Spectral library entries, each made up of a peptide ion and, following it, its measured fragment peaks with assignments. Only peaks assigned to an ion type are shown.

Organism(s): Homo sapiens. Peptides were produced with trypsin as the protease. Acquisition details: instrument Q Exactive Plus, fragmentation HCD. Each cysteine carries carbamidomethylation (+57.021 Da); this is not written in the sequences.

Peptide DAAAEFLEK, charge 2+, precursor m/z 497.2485
159.076,100 a2
187.071,79 b2
129.102,55 y1-H2O
736.387,36 y6
120.081,36 immonium F
807.425,32 y7
147.113,29 y1
536.309,22 y4
665.350,19 y5
348.155,17 internal-AEF
130.086,16 y1-NH3
258.108,16 b3
258.144,16 y2-H2O
276.154,15 y2
389.240,15 y3
115.087,15 internal-AA-CO
143.082,13 internal-AA
419.192,10 internal-AAEF
277.117,9 internal-EF
272.124,8 internal-AAE
201.086,8 internal-AE
233.165,7 internal-FL-CO
261.159,5 internal-FL
647.339,5 y5-H2O
461.239,5 internal-AEFL
102.055,5 immonium E
390.202,4 internal-EFL
243.133,4 internal-LE
215.138,4 internal-LE-CO
249.123,4 internal-EF-CO
240.098,3 b3-H2O
169.061,3 b2-H2O
101.108,3 immonium K
372.191,3 internal-EFL-H2O
173.091,3 internal-AE-CO
Probability: 99%